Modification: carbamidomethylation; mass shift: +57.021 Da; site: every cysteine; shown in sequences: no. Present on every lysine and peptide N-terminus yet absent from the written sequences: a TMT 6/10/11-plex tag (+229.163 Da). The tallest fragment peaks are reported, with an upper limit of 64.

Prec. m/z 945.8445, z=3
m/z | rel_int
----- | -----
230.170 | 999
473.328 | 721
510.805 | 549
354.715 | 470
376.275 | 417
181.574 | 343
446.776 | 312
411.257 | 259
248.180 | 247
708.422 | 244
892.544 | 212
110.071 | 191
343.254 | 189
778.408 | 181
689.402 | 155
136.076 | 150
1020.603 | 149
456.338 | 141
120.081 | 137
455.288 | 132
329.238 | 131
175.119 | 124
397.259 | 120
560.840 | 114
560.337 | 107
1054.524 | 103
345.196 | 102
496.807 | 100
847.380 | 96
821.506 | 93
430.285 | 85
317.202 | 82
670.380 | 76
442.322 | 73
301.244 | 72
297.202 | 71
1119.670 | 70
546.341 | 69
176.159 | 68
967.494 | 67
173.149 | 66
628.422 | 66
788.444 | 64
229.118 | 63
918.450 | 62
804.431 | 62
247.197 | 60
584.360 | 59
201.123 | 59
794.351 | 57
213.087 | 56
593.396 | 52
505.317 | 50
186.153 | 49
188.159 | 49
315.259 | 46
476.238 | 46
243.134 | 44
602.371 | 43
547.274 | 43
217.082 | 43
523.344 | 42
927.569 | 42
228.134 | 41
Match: IIHDLAQVYGLESISYDSEPK, confident, 99%
Molecular formula: C123[13C]8H205N27[15N]2O40
Precursor mass error: +0.3 ppm
Explained intensity: 69%
Bonds covered: 16 of 20
Protein: Transcriptional repressor NF-X1 (Nfx1, B1AY10)
Stretches of unproven order: Y9-G10, L11-I14
Peaks accounted for: y1+ +K at 376.275 | y2+ +P at 473.328 | y3+ +E at 602.371 | y4+ +S at 689.402 | y5+ +D at 804.431 | y6+ +Y at 967.494 | y7+ +S at 1054.524 | b1+ +I at 343.254 | b2+ +I at 456.338 | b3+ +H at 593.396 | b3++ at 297.202 | b4+ +D at 708.422 | b4++ at 354.715 | b5+ +L at 821.506 | b5++ at 411.257 | b6+ +A at 892.544 | b6++ at 446.776 | b7+ +Q at 1020.603 | b7++ at 510.805 | b8+ +V at 1119.670 | b8++ at 560.337 | b10++ +YG at 670.380 | y3-H2O+ at 584.360 | a1+ at 315.259 | internal SI at 201.123 | internal ES at 217.082 | internal QV at 228.134 | internal DL at 229.118 | internal LE at 243.134 | immonium H at 110.071 | immonium Y at 136.076 | tag ion at 230.170 | b8++ isotope at 560.840

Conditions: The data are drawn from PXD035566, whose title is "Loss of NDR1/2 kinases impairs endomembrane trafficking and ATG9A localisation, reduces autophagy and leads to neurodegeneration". Source species: Mus musculus. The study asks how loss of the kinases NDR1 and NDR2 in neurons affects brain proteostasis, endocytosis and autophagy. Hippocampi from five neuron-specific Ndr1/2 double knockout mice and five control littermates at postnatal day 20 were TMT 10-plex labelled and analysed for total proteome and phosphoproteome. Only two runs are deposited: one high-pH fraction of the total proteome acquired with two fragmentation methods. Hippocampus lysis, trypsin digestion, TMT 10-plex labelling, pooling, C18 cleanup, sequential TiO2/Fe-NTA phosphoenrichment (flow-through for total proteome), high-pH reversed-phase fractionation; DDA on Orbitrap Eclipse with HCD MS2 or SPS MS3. Recorded for this sample: strain: C57BL/6J background; material: hippocampus; time: postnatal day 20; extract: total proteome (phospho-enrichment flow-through), high-pH reversed-phase fraction; tmt mix: 5 control and 5 Ndr1/2 double knockout hippocampi; fraction: high-pH fraction 4. Protein digestion was performed with trypsin. Instrument: Orbitrap Eclipse (fragmentation by HCD).